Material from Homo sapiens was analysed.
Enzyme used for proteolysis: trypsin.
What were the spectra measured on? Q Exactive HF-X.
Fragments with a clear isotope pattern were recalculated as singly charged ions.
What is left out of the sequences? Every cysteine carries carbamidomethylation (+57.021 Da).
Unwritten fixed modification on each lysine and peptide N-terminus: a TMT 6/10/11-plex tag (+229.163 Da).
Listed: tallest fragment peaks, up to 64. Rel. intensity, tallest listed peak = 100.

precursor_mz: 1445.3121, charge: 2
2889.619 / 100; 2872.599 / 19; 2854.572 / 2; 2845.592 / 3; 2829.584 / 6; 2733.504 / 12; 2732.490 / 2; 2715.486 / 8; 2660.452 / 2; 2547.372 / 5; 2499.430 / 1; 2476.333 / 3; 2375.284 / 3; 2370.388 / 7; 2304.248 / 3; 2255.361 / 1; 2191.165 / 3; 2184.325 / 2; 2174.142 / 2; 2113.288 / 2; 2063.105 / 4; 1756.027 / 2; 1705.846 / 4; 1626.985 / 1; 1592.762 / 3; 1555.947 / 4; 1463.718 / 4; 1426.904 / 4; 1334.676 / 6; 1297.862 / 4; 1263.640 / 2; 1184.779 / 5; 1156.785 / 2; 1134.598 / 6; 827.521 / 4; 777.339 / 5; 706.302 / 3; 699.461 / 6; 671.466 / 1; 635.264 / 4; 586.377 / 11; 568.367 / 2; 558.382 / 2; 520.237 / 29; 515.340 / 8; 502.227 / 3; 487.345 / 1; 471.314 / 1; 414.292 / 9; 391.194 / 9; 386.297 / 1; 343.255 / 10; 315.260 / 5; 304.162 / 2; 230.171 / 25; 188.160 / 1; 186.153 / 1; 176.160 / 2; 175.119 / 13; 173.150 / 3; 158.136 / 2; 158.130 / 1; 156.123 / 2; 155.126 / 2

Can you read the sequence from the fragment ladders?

The precursor, m/z 1445.3121 with charge state 2+, has neutral mass 2888.610 Da.

y ladder from the C-terminus, baseline water + proton = 19.018:
y1 175.119: +156.101 = R
y2 304.162: +129.043 = E
y3 391.194: +87.032 = S
y4 520.237: +129.043 = E
y5 635.264: +115.027 = D
y6 706.302: +71.038 = A
y7 777.339: +71.037 = A
y8 1134.598: +357.259 = K(+229.16)
y9 1263.640: +129.042 = E
y10 1334.676: +71.036 = A
y11 1463.718: +129.042 = E
y12 1592.762: +129.044 = E
y13 1705.846: +113.084 = L/I
y14 2063.105: +357.259 = K(+229.16)
y15 2191.165: +128.060 = Q
y16 2304.248: +113.083 = L/I
y17 2375.284: +71.036 = A
y18 2476.333: +101.049 = T
y19 2547.372: +71.039 = A
Subtracting the last y ion from MH+: 342.24 = L/I with the terminal +229.16

b-ion series, N-terminus onward, starting at 1.007 (a proton):
b1 343.255: +342.248 = L/I with the terminal +229.16
b2 414.292: +71.037 = A
b3 515.340: +101.048 = T
b4 586.377: +71.037 = A
b5 699.461: +113.084 = L/I
b6 827.521: +128.060 = Q
b7 1184.779: +357.258 = K(+229.16)
b8 1297.862: +113.083 = L/I
b9 1426.904: +129.042 = E
b10 1555.947: +129.043 = E
b11 1626.985: +71.038 = A
b12 1756.027: +129.042 = E
b13 2113.288: +357.261 = K(+229.16)
b14 2184.325: +71.037 = A
b15 2255.361: +71.036 = A
b16 2370.388: +115.027 = D
b17 2499.430: +129.042 = E
b19 2715.486: +216.056 = a gap (could be D + T, or E + S, in either order)
Spacing between the final b ion and MH+ minus water: 156.12 = R

LATALQKLEEAEKAADESER is the matched peptide, and its calculated mass is 2888.606 Da. Caveat: nothing in these steps tells L from I.

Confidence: almost certain
Explained peaks: 175.119: y1, 230.171: intact tag, 304.162: y2, 315.260: a1, 343.255: b1, 386.297: a2, 391.194: y3, 414.292: b2, 487.345: a3, 502.227: y4-H2O, 515.340: b3, 520.237: y4, 558.382: a4, 568.367: b4-H2O, 586.377: b4, 635.264: y5, 671.466: a5, 699.461: b5, 706.302: y6, 777.339: y7, 827.521: b6, 1134.598: y8, 1156.785: a7, 1184.779: b7, 1263.640: y9, 1297.862: b8, 1334.676: y10, 1426.904: b9, 1463.718: y11, 1555.947: b10, 1592.762: y12, 1626.985: b11, 1705.846: y13, 1756.027: b12, 2063.105: y14, 2113.288: b13, 2174.142: y15-NH3, 2184.325: b14, 2191.165: y15, 2255.361: b15, 2304.248: y16, 2370.388: b16, 2375.284: y17, 2476.333: y18, 2499.430: b17, 2547.372: y19, 2715.486: b19, 2889.619: precursor